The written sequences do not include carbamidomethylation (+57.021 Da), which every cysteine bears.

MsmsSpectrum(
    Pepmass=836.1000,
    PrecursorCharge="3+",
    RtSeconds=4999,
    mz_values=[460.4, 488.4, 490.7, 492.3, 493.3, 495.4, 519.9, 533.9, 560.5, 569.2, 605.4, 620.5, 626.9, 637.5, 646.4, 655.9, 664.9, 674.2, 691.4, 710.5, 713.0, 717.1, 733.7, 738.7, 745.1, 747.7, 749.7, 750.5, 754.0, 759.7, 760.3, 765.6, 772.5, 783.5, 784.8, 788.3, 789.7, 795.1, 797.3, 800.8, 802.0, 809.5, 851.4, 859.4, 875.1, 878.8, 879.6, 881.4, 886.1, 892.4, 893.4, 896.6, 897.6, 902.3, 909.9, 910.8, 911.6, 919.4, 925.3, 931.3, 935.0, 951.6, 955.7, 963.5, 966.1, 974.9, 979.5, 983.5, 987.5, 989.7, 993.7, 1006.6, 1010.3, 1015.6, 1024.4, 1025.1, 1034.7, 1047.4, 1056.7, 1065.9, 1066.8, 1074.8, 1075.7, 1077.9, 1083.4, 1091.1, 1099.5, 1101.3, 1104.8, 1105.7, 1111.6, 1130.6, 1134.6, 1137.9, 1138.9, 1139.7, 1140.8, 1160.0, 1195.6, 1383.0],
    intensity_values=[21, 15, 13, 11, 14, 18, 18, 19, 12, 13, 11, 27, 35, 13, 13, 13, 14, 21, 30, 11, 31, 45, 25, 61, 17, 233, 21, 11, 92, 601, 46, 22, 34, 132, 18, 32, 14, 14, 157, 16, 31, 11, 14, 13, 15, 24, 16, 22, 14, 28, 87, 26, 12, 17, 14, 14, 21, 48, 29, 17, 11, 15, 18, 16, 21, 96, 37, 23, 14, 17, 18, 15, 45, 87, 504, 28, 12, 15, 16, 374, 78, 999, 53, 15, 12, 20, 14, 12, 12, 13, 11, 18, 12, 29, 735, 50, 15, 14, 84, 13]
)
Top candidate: VAEKFSADAFADQLYQYVTKLV, 95%
Calculated mass: 2505.2791 Da
Error: -0.4 ppm
Explained intensity: 64%
Bonds covered: 8 of 21
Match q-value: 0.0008
What each peak is:
* 626.9 = b12(2+)
* 747.7 = b14(2+)
* 759.7 = b20(3+)
* 797.3 = b21(3+) or y21-H2O(3+)
* 893.4 = b16(2+)
* 919.4 = b9
* 974.9 = b17(2+)
* 1024.4 = b18(2+)
* 1065.9 = b19-H2O(2+) or b19-NH3(2+)
* 1074.8 = b19(2+)
* 1138.9 = b20(2+)

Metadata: The study covers Mus musculus and Rattus norvegicus. The sample: material: brain membrane fraction; treatment: affinity purification with anti-RTN4R; method: Orbitrap Elite, CID top10. Proteolytic enzyme: trypsin. Fragment tolerance: 0.5 m/z.